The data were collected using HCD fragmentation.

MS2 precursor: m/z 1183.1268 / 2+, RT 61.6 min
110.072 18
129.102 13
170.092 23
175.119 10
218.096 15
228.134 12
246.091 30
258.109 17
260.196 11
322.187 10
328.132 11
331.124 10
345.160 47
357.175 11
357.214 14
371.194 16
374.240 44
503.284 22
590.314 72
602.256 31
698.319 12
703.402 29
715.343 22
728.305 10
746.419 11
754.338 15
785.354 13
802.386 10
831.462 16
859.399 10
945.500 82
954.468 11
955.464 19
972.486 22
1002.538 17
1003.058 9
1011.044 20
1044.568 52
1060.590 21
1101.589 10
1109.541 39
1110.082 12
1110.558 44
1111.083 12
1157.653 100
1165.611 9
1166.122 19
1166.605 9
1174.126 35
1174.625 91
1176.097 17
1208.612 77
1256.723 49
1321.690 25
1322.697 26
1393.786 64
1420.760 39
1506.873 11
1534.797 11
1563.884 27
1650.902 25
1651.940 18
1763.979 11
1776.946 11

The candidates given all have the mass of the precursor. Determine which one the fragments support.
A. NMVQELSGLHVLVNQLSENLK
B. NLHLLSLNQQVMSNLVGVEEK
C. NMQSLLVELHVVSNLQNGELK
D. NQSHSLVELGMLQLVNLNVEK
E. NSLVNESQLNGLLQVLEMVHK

The answer is A.

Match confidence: firm, 99%
Peak assignments:
110.072: imm H
129.102: y1-H2O
218.096: a2
228.134: int. VQ
246.091: b2
258.109: int. QE
260.196: y2
328.132: b3-NH3
331.124: int. SEN
345.160: b3
357.175: int. VQE
357.214: y3-NH3
371.194: int. QEL
374.240: y3
503.284: y4
590.314: y5
602.256: b5
698.319: b6-NH3
703.402: y6
715.343: b6
785.354: b7-NH3
802.386: b7
831.462: y7
859.399: b8
945.500: y8
954.468: b9-H2O
955.464: b9-NH3
972.486: b9
1002.538: y18-NH3^2+
1011.044: y18^2+
1044.568: y9
1060.590: y19^2+
1109.541: b10
1110.082: b20^2+
1157.653: y10
1174.126: prec-H2O^2+
1174.625: prec-NH3^2+
1208.612: b11
1256.723: y11
1321.690: b12
1322.697: b12 iso1
1393.786: y12
1420.760: b13
1506.873: y13
1534.797: b14
1563.884: y14
1650.902: y15
1763.979: y16